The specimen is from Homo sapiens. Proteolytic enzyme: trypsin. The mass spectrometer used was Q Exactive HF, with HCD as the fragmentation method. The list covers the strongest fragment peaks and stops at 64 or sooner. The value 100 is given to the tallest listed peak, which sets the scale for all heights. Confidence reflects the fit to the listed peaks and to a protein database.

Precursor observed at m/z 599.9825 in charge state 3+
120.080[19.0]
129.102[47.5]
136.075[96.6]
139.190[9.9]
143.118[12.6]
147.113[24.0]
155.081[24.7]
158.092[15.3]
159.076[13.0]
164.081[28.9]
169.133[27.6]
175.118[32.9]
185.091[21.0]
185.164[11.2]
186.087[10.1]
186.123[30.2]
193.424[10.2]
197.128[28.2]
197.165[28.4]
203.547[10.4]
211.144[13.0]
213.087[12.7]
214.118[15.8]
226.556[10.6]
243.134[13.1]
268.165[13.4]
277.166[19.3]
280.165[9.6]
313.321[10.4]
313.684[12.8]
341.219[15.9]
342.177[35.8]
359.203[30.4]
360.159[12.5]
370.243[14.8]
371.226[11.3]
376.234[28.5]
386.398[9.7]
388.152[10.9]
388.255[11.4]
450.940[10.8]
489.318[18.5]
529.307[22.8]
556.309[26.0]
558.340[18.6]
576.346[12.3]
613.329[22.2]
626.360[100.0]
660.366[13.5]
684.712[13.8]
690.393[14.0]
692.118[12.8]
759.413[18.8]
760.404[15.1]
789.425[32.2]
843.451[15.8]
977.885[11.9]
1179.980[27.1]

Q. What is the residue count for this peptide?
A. Number of residues: 17.

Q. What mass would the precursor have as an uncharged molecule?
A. In daltons, 1796.926, from (m/z − 1.00728) × 3.

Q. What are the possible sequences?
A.
  (+26.02)-HIVLSGGSTMYPGLPSR [good]

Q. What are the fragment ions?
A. 136.075 -> imm Y, 155.081 -> int(PG), 158.092 -> y1-NH3, 164.081 -> b1, 175.118 -> y1, 185.091 -> int(PS), 211.144 -> int(LP), 268.165 -> int(PGL), 277.166 -> b2, 313.684 -> y6 2+, 342.177 -> y3-NH3, 359.203 -> y3, 376.234 -> b3, 489.318 -> b4, 529.307 -> y5, 558.340 -> b5-H2O, 576.346 -> b5, 626.360 -> y6, 690.393 -> b7, 759.413 -> b8-H2O, 789.425 -> y7

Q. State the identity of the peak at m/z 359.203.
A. m/z: 359.203 | Ion: y3 | Description: the last 3 residues (PSR), charge 1+

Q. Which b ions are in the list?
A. b1, b2, b3, b4, b5 and b7.

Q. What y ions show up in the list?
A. y1, y3, y5, y6 and y7.